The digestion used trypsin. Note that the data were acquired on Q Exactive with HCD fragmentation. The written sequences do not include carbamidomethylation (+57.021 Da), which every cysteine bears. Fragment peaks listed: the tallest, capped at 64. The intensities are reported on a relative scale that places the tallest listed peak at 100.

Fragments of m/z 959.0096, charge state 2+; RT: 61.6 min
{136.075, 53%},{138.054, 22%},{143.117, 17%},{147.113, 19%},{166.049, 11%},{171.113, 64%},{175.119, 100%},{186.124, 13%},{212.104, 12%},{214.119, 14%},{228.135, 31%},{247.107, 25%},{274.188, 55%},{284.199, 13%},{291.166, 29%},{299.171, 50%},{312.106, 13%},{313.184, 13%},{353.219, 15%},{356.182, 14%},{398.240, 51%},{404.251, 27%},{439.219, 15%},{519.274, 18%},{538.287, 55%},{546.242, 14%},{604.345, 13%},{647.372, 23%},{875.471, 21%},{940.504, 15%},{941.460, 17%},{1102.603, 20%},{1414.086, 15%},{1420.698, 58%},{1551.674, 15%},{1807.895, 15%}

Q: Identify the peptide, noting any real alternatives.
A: {"VALNVSCANLLDKDIGSK": "confident, 99%"}

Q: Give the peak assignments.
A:
171.113  b2
1420.698  y13
398.240  b4
299.171  ALN internal
291.166  y3
404.251  y4
647.372  y6
875.471  y8
1102.603  y10
147.113  y1
519.274  y5
143.117  a2
284.199  b3

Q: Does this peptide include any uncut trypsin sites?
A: Cleavage was missed after K13, for a total of 1.